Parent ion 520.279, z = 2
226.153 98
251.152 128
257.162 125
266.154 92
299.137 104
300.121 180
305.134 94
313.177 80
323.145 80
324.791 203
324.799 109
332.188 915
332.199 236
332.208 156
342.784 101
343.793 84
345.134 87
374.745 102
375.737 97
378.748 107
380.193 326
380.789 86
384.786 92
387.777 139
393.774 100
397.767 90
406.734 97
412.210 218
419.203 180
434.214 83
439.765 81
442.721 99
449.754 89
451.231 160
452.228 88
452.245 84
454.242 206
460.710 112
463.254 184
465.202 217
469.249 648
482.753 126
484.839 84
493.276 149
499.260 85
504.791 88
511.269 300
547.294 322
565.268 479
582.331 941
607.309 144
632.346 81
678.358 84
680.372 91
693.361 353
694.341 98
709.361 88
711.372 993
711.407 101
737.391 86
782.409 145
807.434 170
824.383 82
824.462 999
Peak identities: y3 +GQK 332.19, y4 +H 469.25, y5 +L 582.33, y6 +E 711.37, y7 +L 824.46, y8^2 +T 463.25, y4-17 452.23, y6-18 693.36, y6-17 694.34, y7-17 807.43, y8-18^2 454.24, y9-18^2 482.75, parent-18^2 511.27, internal-HGQ 323.15, internal-ELH 380.19, internal-LELH 493.28
Best match: GGTLELHGQK, near certain, 99%
PTMs: none; Molecular formula: C44H74N14O15; Monoisotopic mass: 1038.5458 Da; Share of listed intensity explained: 52%; Source protein: hyaluronoglucosaminidase (CEMIP, A0A3Q1NM28); Position in protein: 218-227; Protein's organism: Bos taurus; Precursor neutral mass: 1038.543 Da; Residues whose order the peaks leave open: G8-K10

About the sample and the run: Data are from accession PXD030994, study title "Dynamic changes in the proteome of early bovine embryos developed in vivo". The material is from Bos taurus. The sample: strain: Holstein (donor dams); material: pooled embryos; setting: developed in vivo; time: 8-12 cell stage. Enzyme used for proteolysis: trypsin. Spectra from timsTOF Pro.